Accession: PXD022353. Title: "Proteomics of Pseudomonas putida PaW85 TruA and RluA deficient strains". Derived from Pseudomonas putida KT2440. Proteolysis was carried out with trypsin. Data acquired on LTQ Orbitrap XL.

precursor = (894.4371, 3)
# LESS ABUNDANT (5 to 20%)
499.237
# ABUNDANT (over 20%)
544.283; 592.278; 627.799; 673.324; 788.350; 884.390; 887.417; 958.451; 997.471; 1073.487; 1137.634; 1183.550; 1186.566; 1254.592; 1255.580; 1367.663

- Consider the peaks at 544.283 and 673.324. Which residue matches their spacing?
  The gap amounts to 129.041; the matching residue is glutamate (E) at residue mass 129.043.

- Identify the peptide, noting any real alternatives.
  HGLNDFEALWALQLDAVDEPNTGR - probable or HGLDNFEALWALQLDAVDEPNTGR - outside chance

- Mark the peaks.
  499.24 b9++, 544.28 y5, 592.28 b10++, 627.80 b11++, 673.32 y6, 788.35 y7, 884.39 b8, 887.42 y8, 958.45 y9, 997.47 b9, 1073.49 y10, 1183.55 b10, 1186.57 y11, 1254.59 b11, 1367.66 b12

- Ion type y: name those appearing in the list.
  y5, y6, y7, y8, y9, y10 and y11.

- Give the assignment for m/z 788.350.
  That peak, m/z 788.350, is y7: the last 7 residues (DEPNTGR), charge 1+.

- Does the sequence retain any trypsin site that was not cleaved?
  No missed sites.

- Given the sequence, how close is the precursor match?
  With a calculated m/z of 894.4367, the error comes to +0.5 ppm.